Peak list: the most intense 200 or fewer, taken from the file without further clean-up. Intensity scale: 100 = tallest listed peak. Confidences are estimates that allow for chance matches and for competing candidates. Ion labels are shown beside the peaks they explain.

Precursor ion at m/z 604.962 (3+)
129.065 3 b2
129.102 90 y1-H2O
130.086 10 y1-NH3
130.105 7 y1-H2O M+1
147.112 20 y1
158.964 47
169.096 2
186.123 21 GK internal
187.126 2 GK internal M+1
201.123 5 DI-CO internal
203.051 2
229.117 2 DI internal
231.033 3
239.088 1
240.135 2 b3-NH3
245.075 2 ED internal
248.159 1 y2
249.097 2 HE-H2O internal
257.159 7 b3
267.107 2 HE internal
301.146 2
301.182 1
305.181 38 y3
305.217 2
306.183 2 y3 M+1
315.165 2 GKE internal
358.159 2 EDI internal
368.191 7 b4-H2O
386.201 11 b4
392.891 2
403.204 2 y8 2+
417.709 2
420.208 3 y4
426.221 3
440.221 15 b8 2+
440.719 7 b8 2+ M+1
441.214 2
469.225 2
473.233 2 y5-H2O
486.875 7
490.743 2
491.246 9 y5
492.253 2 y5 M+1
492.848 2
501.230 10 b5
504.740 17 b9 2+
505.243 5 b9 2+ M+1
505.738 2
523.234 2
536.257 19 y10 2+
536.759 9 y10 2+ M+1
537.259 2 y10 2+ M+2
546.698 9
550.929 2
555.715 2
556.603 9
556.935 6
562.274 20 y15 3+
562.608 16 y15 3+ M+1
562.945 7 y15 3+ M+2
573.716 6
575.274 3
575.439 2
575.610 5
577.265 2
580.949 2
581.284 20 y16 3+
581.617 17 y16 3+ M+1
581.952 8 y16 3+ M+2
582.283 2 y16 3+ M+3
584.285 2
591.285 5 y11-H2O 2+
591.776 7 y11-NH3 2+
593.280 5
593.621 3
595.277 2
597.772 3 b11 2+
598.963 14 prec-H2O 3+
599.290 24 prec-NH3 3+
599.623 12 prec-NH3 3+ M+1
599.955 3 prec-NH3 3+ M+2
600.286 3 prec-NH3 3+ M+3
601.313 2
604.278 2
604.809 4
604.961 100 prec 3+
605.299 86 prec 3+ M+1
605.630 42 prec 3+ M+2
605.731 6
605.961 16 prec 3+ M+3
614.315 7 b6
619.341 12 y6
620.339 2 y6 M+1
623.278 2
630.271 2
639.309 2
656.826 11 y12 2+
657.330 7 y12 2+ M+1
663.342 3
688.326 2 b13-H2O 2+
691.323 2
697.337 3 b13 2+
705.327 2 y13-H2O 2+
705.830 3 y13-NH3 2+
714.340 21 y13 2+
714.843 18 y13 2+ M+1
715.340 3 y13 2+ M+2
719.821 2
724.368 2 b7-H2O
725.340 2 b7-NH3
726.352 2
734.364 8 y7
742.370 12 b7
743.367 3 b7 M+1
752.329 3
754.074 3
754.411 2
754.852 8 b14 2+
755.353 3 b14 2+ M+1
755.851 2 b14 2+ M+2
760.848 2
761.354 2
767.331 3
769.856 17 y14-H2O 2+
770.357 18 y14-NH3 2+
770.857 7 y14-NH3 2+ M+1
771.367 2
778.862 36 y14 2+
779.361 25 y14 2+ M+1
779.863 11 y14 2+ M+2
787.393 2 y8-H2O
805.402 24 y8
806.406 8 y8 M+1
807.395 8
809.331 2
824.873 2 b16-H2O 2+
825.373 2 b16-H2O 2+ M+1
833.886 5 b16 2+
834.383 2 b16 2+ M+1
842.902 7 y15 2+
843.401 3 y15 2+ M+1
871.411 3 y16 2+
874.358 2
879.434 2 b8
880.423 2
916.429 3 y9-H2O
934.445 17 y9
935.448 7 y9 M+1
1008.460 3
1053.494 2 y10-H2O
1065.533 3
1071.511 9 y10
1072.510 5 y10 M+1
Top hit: AGKEDIQHEADKAN(+0.98)GTK
Conf.: firm
Modified residues: deamidation on N14 | Molecular formula: C74H121N23O30 | Calculated mass: 1811.8650 Da | Matched intensity: 84% | Cleavages seen: 16 of 16 | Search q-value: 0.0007 | Neutral mass: 1811.864 Da | Residues whose order the peaks leave open: none

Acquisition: Sample organism: Arabidopsis thaliana. Conditions of this sample: material: seedling nuclei; time: 10 days old; genotype: DEK3 T313D-GFP (phospho-mimic); treatment: GFP immunoprecipitation; extract: anti-GFP pull-down of cross-linked nuclear extract. Proteolytic enzyme: trypsin. The instrument in this experiment was Q Exactive; ions were fragmented by HCD.